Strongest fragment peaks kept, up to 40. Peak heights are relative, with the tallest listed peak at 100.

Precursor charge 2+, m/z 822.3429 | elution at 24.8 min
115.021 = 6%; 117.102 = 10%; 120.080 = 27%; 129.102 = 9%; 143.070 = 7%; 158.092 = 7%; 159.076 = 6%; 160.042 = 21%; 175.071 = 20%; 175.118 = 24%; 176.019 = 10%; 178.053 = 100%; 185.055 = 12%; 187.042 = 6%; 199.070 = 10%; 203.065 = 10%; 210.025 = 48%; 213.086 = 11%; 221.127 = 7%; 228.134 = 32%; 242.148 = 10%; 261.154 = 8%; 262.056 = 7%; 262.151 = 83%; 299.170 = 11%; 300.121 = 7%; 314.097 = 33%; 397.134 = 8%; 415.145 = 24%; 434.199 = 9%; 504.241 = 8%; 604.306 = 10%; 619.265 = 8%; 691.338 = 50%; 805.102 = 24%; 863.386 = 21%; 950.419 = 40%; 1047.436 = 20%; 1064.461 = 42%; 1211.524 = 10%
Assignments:
y1: 175.12
y2: 262.15
y4: 434.20
y6: 604.31
y7: 691.34
y9: 863.39
y10: 950.42
y11: 1064.46
y12: 1211.52
b2: 203.07
y1-NH3: 158.09
y11-NH3: 1047.44
b2-H2O: 185.06
b3-H2O: 314.10
b4-H2O: 415.15
a2: 175.07
int(GLG): 228.13
F immonium: 120.08
Best match: DSETFNSGDSGLGDSR
Confidence: 99%
Mods: none
Formula: C64H98N20O31
Monoisotopic mass: 1642.6707 Da
Precursor mass error: +0.3 ppm
Explained intensity: 58%
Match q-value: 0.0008
From protein: Caprin-2 (Caprin2, Q05A80)
Location: 857-872
Measured neutral mass: 1642.671 Da
Residues whose order the peaks leave open: D1-S2, E3-T4, G8-D9, G11-L12, G13-D14

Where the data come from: The sample was taken from Mus musculus. The sample: extract: DDX6 immunoprecipitation. The peptides result from digestion with trypsin. Acquisition: HCD on Q Exactive HF.